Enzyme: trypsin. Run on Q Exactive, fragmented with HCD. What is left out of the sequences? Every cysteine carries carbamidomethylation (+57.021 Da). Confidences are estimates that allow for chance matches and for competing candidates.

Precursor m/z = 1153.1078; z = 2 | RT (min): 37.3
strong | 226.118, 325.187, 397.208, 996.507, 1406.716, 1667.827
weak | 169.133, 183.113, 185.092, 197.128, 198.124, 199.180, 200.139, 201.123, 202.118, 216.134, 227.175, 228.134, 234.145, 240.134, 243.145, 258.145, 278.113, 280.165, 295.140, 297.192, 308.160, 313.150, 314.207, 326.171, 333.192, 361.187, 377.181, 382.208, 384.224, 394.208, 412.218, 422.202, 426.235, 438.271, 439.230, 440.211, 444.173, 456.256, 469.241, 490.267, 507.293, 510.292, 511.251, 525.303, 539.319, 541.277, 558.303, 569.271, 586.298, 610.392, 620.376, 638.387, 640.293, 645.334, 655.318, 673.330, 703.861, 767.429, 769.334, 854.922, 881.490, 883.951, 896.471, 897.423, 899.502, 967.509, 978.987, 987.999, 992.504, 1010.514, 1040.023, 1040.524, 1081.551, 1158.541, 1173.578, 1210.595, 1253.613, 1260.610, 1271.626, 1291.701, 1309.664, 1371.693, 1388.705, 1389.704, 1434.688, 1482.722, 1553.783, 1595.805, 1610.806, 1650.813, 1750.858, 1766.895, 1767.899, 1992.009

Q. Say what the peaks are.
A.
| m/z | ion |
|---|---|
| 234.145 | y2 +SK |
| 397.208 | y3 +Y |
| 510.292 | y4 +I |
| 767.429 | y6 +EK |
| 896.471 | y7 +E |
| 967.509 | y8 +A |
| 1081.551 | y9 +N |
| 1210.595 | y10 +E |
| 1309.664 | y11 +V |
| 1406.716 | y12 +P |
| 703.861 | y12 2+ |
| 1553.783 | y13 +F |
| 1610.806 | y14 +G |
| 1766.895 | y16 +VG |
| 883.951 | y16 2+ |
| 1992.009 | y18 +PQ |
| 996.507 | y18 2+ |
| 1040.023 | y19 2+ +S |
| 227.175 | b2 +LL |
| 314.207 | b3 +S |
| 539.319 | b5 +PQ |
| 638.387 | b6 +V |
| 899.502 | b9 +GGF |
| 1667.827 | b16 |
| 216.134 | y2-H2O |
| 1388.705 | y12-H2O |
| 987.999 | y18-NH3 2+ |
| 620.376 | b6-H2O |
| 881.490 | b9-H2O |
| 1650.813 | b16-NH3 |
| 199.180 | a2 |
| 610.392 | a6 |
| 169.133 | int(PV-CO) |
| 183.113 | int(LS-H2O) |
| 185.092 | int(SP) |
| 197.128 | int(PV) |
| 198.124 | int(PQ-CO) |
| 200.139 | int(QV-CO) |
| 201.123 | int(LS) |
| 226.118 | int(PQ) |
| 228.134 | int(QV) |
| 240.134 | int(EK-H2O) |
| 258.145 | int(EK) |
| 295.140 | int(SPQ-H2O) |
| 308.160 | int(PVE-H2O) |
| 313.150 | int(SPQ) |
| 325.187 | int(PQV) |
| 326.171 | int(PVE) |
| 361.187 | int(VGGF) |
| 382.208 | int(PQVG) |
| 412.218 | int(SPQV) |
| 426.235 | int(LSPQ) |
| 439.230 | int(PQVGG) |
| 440.211 | int(PVEN) |
| 444.173 | int(ENAE) |
| 511.251 | int(PVENA) |
| 586.298 | int(PQVGGF) |
| 640.293 | int(PVENAE) |
| 1040.524 | y19 2+ iso1 |
| 1389.704 | y12-H2O iso1 |
| 1767.899 | y16 iso1 |

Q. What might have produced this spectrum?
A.
1. LLSPQVGGFPVENAEEKIYSK (confidence 99%)

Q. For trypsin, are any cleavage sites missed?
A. 1, C-terminal to K17.

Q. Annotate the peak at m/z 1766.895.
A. The annotation at m/z 1766.895 is y16, which stands for the last 16 residues (VGGFPVENAEEKIYSK), charge 1+.

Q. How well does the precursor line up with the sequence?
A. The error is +0.4 ppm, given a calculated m/z of 1153.1074.

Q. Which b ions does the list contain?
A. b2, b3, b5, b6, b9 and b16.